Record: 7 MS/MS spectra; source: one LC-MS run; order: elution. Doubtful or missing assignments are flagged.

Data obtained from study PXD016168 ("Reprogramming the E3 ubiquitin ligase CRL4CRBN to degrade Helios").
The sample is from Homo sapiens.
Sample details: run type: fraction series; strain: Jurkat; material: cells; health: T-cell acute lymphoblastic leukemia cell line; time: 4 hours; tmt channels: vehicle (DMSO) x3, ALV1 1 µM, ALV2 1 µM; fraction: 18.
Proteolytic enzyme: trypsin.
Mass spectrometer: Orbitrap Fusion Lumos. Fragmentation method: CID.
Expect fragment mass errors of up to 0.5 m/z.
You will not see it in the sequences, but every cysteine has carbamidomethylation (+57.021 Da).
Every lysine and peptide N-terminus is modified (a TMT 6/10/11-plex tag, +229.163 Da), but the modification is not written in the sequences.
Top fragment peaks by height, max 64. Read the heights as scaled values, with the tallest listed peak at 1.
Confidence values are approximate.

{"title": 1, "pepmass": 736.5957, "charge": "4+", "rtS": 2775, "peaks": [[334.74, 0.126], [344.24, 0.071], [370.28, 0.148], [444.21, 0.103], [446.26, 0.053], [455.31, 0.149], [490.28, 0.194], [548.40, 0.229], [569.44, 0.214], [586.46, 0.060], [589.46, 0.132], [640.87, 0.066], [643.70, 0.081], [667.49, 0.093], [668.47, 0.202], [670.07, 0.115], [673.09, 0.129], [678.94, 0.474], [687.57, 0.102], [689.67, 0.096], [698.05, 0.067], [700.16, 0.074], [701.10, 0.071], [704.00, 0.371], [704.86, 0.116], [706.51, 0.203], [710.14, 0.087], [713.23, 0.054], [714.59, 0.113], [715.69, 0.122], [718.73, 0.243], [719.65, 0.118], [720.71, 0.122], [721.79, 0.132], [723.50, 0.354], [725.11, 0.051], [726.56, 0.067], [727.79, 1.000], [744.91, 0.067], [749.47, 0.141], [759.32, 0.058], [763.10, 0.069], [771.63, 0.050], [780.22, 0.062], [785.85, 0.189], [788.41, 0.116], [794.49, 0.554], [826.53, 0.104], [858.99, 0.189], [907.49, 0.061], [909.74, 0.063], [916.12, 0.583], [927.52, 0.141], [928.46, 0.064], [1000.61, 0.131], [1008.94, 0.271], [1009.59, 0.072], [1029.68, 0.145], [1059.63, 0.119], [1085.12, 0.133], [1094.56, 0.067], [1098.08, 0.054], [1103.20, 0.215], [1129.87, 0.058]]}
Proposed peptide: NPQVASTWNEVN(+0.98)SHSNAQCVSNNR [0.90] / NPQVASTWNEVNSHSN(+0.98)AQCVSNNR [0.05]
Peak identities for the leading candidate: 916.12 (y16^2+); 794.49 (y14^2+); 1008.94 (y17^2+); 1103.20 (y19^2+); 569.44 (b3); 668.47 (b4); 490.28 (y4); 858.99 (y15^2+); 749.47 (y6); 927.52 (b7); 589.46 (y5); 673.09 (y17^3+); 1059.63 (y18^2+); 826.53 (b6); 687.57 (y12^2+); 344.24 (b1); 744.91 (y13^2+); 928.46 (b7 isotope); 1098.08 (b18^2+)

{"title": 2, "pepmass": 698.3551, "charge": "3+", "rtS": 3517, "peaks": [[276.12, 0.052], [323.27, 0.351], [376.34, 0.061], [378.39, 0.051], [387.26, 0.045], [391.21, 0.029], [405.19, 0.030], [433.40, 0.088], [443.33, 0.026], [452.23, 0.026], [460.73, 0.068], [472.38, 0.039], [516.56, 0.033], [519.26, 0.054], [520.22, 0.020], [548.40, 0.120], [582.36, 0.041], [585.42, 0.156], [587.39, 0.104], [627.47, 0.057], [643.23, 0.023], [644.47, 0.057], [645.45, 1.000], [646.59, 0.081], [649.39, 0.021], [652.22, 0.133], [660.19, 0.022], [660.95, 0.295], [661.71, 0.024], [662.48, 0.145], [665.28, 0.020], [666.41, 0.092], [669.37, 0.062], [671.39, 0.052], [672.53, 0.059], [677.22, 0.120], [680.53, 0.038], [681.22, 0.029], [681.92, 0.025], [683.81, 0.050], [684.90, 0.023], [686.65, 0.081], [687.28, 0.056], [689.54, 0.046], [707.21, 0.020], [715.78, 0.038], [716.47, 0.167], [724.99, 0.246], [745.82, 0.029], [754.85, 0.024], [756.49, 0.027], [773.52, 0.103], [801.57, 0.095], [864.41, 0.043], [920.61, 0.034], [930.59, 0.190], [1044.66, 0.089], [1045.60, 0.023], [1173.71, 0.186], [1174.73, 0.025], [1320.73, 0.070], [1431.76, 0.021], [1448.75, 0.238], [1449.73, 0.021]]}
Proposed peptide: EILSEENEM(+15.99)QPN(+0.98)GK [0.98]
Peak identities: 645.45 (y4); 323.27 (y4^2+); 660.95 (b9^2+); 724.99 (b10^2+); 1448.75 (b10); 930.59 (b6); 1173.71 (b8); 585.42 (b3); 548.40 (y3); 587.39 (b8^2+); 773.52 (y5); 801.57 (b5); 1044.66 (b7); 433.40 (y2); 646.59 (y4 isotope); 1320.73 (b9); 376.34 (y1); 672.53 (b4); 644.47 (a4); 627.47 (y4-18); 387.26 (y5^2+); 582.36 (y8^2+); 472.38 (b2); 920.61 (y6); 756.49 (y5-17); 1174.73 (b8 isotope); 754.85 (y11^2+); 1045.60 (b7 isotope); 1431.76 (b10-17); 1449.73 (b10 isotope)

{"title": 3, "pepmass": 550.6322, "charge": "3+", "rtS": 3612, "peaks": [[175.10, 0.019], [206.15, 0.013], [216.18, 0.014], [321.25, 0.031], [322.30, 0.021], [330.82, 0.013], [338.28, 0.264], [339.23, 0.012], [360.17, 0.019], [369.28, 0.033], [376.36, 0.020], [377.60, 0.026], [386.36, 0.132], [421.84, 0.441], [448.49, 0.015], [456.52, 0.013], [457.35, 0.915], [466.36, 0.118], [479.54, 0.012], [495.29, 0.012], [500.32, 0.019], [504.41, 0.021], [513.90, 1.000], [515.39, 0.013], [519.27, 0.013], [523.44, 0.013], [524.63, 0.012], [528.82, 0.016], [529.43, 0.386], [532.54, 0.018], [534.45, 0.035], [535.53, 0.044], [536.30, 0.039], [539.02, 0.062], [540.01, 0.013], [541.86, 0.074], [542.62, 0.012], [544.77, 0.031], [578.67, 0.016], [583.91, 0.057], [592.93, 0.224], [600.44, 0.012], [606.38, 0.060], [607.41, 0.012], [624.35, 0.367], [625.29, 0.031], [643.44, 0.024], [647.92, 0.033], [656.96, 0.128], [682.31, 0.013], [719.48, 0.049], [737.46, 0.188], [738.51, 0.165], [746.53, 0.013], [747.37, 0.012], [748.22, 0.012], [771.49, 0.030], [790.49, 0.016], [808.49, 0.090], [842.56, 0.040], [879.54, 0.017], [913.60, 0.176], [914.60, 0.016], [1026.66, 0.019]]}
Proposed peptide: LN(+0.98)GQQAALASQYR [0.99]
Peak identities: 513.90 (b8^2+); 457.35 (b7^2+); 421.84 (b6^2+); 624.35 (y5); 338.28 (y2); 592.93 (b10^2+); 737.46 (y6); 913.60 (b7); 386.36 (b5^2+); 656.96 (b11^2+); 466.36 (y3); 808.49 (y7); 606.38 (y5-18); 583.91 (b10-18^2+); 719.48 (y6-18); 842.56 (b6); 647.92 (b11-18^2+); 369.28 (y6^2+); 625.29 (y5 isotope); 321.25 (y2-17); 544.77 (precursor-18^3+); 771.49 (b5); 643.44 (b4); 504.41 (y9^2+); 914.60 (b7 isotope); 607.41 (y5-18 isotope)

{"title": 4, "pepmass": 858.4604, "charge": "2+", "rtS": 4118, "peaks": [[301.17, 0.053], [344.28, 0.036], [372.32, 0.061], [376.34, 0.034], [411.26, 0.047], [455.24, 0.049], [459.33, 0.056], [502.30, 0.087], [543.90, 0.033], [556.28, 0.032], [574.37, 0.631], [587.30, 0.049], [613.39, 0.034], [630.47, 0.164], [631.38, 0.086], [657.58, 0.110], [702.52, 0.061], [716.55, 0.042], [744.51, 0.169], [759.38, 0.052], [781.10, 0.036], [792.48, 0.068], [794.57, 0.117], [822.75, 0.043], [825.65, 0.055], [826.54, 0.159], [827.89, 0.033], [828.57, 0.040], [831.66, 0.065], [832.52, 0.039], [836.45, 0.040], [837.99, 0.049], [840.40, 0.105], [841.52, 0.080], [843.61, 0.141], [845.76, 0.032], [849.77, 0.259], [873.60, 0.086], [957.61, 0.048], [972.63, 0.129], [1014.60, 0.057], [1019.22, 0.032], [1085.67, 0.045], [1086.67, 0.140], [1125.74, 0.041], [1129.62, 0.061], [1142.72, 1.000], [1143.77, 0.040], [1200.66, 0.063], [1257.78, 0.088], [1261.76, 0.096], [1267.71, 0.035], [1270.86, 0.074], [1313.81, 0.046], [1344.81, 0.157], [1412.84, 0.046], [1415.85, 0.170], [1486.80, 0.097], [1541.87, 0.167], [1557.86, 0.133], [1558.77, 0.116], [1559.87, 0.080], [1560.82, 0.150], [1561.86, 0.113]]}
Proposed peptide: AASDGIVNENLVER [0.99]
Peak identities: 1142.72 (y10); 574.37 (b4); 849.77 (precursor-18^2+); 1415.85 (y13); 744.51 (b6); 1541.87 (b13); 630.47 (y5); 1344.81 (y12); 843.61 (b7); 1086.67 (b9); 972.63 (y8); 1257.78 (y11); 873.60 (y7); 631.38 (b5); 1200.66 (b10); 372.32 (b2); 459.33 (b3); 825.65 (b7-18); 301.17 (b1); 759.38 (y6); 957.61 (b8); 1313.81 (b11); 1412.84 (b12); 1085.67 (y9); 716.55 (a6); 1125.74 (y10-17); 1143.77 (y10 isotope); 344.28 (a2); 613.39 (b5-18); 556.28 (b4-18)

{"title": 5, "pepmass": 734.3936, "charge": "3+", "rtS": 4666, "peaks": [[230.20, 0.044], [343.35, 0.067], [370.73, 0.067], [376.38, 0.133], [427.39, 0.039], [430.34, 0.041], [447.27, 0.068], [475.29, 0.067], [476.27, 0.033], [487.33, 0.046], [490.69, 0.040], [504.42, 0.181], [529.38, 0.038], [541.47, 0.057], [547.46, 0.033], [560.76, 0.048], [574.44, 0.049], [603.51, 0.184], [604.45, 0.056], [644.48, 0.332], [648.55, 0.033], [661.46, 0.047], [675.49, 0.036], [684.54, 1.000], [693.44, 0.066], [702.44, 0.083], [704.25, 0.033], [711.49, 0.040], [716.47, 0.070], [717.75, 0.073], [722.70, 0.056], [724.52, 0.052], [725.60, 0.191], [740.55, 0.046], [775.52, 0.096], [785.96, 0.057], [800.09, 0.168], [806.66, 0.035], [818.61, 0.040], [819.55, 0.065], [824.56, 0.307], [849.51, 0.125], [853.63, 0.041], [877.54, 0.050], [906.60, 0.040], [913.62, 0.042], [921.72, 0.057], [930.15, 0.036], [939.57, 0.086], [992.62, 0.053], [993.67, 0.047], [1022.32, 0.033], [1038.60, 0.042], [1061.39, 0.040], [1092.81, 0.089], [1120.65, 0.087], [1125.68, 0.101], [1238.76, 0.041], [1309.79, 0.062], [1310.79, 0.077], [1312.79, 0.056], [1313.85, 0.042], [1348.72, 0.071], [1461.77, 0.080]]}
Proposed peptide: IGSCTQ(+0.98)QDVELHVQK [0.75] / IGSCTQQ(+0.98)DVELHVQK [0.15]
Peak identities for the leading candidate: 603.51 (y3); 504.42 (y2); 800.09 (b12^2+); 376.38 (y1); 1120.65 (b8); 1461.77 (b11); 1348.72 (b10); 343.35 (b1); 541.47 (y7^2+); 604.45 (y3 isotope); 877.54 (b6); 740.55 (y4); 913.62 (b14^2+); 853.63 (y5); 427.39 (y5^2+); 930.15 (y14^2+)

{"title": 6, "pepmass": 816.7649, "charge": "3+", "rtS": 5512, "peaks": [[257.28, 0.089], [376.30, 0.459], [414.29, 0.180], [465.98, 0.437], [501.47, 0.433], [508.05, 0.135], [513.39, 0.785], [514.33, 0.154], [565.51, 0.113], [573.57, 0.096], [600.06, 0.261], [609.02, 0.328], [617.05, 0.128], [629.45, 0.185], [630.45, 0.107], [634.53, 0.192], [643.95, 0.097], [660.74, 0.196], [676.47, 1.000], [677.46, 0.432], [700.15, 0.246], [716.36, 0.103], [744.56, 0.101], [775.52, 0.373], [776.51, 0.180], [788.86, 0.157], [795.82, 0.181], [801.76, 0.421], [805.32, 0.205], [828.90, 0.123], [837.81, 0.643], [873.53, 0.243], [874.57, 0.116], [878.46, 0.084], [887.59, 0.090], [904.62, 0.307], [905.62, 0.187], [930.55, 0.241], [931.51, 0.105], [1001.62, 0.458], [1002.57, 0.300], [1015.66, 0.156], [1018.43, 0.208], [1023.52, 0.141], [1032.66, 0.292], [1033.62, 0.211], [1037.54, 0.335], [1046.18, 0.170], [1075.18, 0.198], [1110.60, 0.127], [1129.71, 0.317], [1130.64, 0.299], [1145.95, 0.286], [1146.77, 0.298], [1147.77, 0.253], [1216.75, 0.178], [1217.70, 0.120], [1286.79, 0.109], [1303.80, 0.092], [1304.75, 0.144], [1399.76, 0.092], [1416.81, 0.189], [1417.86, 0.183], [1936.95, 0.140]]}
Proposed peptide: AIGSAS(+27.99)EGAQSSLQEVYHK [0.65] / AIGS(+27.99)ASEGAQSSLQEVYHK [0.20]
Peak identities for the leading candidate: 676.47 (y3); 513.39 (y2); 837.81 (b15^2+); 376.30 (y1); 1001.62 (b9); 465.98 (b8^2+); 501.47 (b9^2+); 677.46 (y3 isotope); 775.52 (y4); 609.02 (b11^2+); 1129.71 (b10); 904.62 (y5); 1002.57 (b9 isotope); 1032.66 (y6); 600.06 (b11-18^2+); 700.15 (b13-18^2+); 873.53 (b7); 930.55 (b8); 1033.62 (y6 isotope); 1018.43 (y17^2+); 1416.81 (b13); 905.62 (y5 isotope); 629.45 (b5); 1417.86 (b13 isotope); 414.29 (b2); 776.51 (y4 isotope); 1216.75 (b11); 788.86 (y12^2+); 1015.66 (y6-17); 514.33 (y2 isotope); 617.05 (y8^2+); 1217.70 (b11 isotope); 874.57 (b7 isotope); 565.51 (b10^2+); 931.51 (b8 isotope); 744.56 (b6); 573.57 (y7^2+); 1399.76 (b13-17); 1303.80 (b12); 257.28 (y2^2+)

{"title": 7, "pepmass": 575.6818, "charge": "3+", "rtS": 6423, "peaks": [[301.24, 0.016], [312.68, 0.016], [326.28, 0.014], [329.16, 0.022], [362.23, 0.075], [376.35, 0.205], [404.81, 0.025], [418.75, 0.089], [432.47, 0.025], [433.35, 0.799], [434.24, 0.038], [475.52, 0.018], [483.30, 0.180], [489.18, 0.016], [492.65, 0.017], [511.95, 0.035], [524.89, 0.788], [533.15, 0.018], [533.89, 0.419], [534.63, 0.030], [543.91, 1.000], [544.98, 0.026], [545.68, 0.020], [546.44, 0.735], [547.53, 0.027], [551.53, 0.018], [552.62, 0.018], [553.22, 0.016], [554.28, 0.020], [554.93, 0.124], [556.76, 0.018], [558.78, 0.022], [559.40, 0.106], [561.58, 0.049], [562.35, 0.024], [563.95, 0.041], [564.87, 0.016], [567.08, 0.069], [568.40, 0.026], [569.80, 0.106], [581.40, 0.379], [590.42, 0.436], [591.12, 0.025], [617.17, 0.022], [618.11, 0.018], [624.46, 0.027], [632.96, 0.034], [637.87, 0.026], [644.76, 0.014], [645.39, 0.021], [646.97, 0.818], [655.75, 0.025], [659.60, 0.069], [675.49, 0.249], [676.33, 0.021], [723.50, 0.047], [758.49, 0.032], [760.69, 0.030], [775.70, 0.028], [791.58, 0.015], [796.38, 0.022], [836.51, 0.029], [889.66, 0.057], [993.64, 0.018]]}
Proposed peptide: Q(+0.98)QHVIETLIGK [0.50] / QQ(+0.98)HVIETLIGK [0.45]
Peak identities for the leading candidate: 646.97 (b9^2+); 433.35 (y2); 524.89 (b7-18^2+); 546.44 (y3); 590.42 (b8^2+); 533.89 (b7^2+); 581.40 (b8-18^2+); 376.35 (y1); 483.30 (b6^2+); 569.80 (precursor-18^3+); 418.75 (b5^2+); 362.23 (b4^2+); 659.60 (y4); 889.66 (y6); 723.50 (b4); 434.24 (y2 isotope); 760.69 (y5); 836.51 (b5); 547.53 (y3 isotope); 624.46 (b3)